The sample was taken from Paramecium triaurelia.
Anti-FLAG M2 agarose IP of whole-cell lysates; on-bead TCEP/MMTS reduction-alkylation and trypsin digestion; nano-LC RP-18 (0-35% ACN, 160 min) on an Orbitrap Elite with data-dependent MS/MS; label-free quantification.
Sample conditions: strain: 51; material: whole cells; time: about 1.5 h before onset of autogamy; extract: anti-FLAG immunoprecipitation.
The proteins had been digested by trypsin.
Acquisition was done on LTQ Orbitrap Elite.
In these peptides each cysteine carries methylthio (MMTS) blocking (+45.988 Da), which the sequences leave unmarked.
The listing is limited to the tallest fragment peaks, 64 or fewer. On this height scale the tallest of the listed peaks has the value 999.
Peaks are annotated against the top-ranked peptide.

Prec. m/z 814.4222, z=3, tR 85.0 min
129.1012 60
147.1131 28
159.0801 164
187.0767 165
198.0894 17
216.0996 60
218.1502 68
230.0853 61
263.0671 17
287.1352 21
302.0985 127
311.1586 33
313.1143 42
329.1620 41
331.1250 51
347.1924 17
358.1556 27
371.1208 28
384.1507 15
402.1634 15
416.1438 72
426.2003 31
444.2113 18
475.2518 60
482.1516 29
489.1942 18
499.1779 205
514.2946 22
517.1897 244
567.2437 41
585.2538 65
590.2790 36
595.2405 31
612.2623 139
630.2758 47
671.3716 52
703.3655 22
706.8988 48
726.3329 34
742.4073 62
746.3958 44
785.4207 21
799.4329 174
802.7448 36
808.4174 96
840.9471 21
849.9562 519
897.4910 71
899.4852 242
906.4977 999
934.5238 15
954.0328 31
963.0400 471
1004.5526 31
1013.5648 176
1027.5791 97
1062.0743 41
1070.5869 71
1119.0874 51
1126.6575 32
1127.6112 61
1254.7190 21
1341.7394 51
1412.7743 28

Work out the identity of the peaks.
147.1131	y1+
218.1502	y2+
347.1924	y3+
475.2518	y4+
590.2790	y5+
703.3655	y6+
899.4852	y8+
1027.5791	y9+
514.2946	y9++
1126.6575	y10+
1341.7394	y12+
671.3716	y12++
1412.7743	y13+
706.8988	y13++
742.4073	y14++
799.4329	y15++
849.9562	y16++
906.4977	y17++
963.0400	y18++
1013.5648	y19++
1070.5869	y20++
302.0985	b3+
416.1438	b4+
517.1897	b5+
630.2758	b6+
129.1012	y1-H2O+
840.9471	y16-H2O++
897.4910	y17-H2O++
954.0328	y18-H2O++
1004.5526	y19-H2O++
1062.0743	y20-NH3++
1119.0874	y21-H2O++
499.1779	b5-H2O+
612.2623	b6-H2O+
726.3329	b7-NH3+
489.1942	a5+
808.4174	p-H2O+++
198.0894	NT-H2O internal
216.0996	NT internal
287.1352	TNA internal
313.1143	DNT-H2O internal
331.1250	DNT internal
402.1634	ADNT internal
444.2113	DNTL internal

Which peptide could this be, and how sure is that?
DADNTLLTNAASQVKPVIDQEAK [confident, 99%]